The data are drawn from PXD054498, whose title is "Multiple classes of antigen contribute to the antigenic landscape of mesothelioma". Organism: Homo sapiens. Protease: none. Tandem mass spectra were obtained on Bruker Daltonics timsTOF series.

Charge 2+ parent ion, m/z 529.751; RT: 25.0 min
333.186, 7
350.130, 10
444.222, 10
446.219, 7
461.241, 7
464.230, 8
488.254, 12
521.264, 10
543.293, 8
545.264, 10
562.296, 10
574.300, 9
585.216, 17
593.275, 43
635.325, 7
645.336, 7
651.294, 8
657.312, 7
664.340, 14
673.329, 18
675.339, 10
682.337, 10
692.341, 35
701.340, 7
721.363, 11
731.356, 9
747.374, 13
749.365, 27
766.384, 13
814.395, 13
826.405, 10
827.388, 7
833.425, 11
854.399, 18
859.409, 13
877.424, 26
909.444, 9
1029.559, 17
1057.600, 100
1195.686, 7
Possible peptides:
#1 GFKMEVGQY (99%)
PTMs: none | Formula: C48H71N11O14S | Monoisotopic mass: 1057.4903 Da | Cleavages seen: 7 of 8 | Species: Homo sapiens | Observed mass: 1057.487 Da
Peak annotations:
333.186, 7 "b3"
350.130, 10 "y3-17"
444.222, 10 "unassigned"
446.219, 7 "b4-18"
461.241, 7 "unassigned"
464.230, 8 "b4"
488.254, 12 "int. KMEV"
521.264, 10 "unassigned"
543.293, 8 "unassigned"
545.264, 10 "unassigned"
562.296, 10 "unassigned"
574.300, 9 "unassigned"
585.216, 17 "unassigned"
593.275, 43 "b5"
635.325, 7 "unassigned"
645.336, 7 "unassigned"
651.294, 8 "unassigned"
657.312, 7 "unassigned"
664.340, 14 "a6"
673.329, 18 "unassigned"
675.339, 10 "unassigned"
682.337, 10 "unassigned"
692.341, 35 "b6"
701.340, 7 "unassigned"
721.363, 11 "a7"
731.356, 9 "b7-18"
747.374, 13 "unassigned"
749.365, 27 "b7"
766.384, 13 "unassigned"
814.395, 13 "unassigned"
826.405, 10 "unassigned"
827.388, 7 "unassigned"
833.425, 11 "unassigned"
854.399, 18 "y7"
859.409, 13 "b8-18"
877.424, 26 "b8"
909.444, 9 "unassigned"
1029.559, 17 "unassigned"
1057.600, 100 "unassigned"
1195.686, 7 "unassigned"